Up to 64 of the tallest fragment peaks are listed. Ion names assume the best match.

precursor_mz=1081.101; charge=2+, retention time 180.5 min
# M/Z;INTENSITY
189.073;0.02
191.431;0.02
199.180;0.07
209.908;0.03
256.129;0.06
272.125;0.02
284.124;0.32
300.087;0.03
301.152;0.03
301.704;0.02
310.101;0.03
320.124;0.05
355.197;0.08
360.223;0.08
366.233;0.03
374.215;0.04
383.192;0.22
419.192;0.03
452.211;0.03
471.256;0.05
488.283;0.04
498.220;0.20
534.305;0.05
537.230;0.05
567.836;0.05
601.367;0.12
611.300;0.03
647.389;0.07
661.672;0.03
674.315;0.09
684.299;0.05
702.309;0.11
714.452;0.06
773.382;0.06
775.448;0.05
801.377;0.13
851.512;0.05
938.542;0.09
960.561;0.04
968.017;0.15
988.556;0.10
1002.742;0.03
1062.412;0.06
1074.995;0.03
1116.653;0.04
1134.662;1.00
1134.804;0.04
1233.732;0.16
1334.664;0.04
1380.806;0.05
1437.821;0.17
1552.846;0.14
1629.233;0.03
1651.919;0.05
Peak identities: {"y4": 360.223, "y5 +Q": 488.283, "y6 +L": 601.367, "y7 +L": 714.452, "y8 +H": 851.512, "y9 +S": 938.542, "y11 +PV": 1134.662, "y11++": 567.836, "y12 +V": 1233.732, "y13 +F": 1380.806, "y14 +G": 1437.821, "y15 +D": 1552.846, "y16 +V": 1651.919, "y19++ +PGE": 968.017, "y5-NH3": 471.256, "y11-H2O": 1116.653, "a2": 199.180, "internal-VDG": 272.125, "internal-PGE": 284.124, "internal-DGF": 320.124, "internal-PGEV": 383.192, "internal-VDGF": 419.192, "internal-PGEVD": 498.220, "internal-PVSHL": 534.305, "internal-PVSHLL": 647.389}
ID: ILPGEVDGFVPVSHLLQGGVK
Conf.: almost certain
Bonds covered: 13 of 20
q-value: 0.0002
Protein match: 30S ribosomal protein S1 (rpsA, Q8KFN4)
Species: Chlorobaculum tepidum
Cleavage: one end was not made by the enzyme
Order not shown by the fragments: P3-E5, P11-V12, G18-K21

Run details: The sample was obtained from Chlorobaculum tepidum TLS. Experimental condition: material: whole cell lysate; time: 40 hours post incubation. Digestion: trypsin. Fragmentation used: HCD.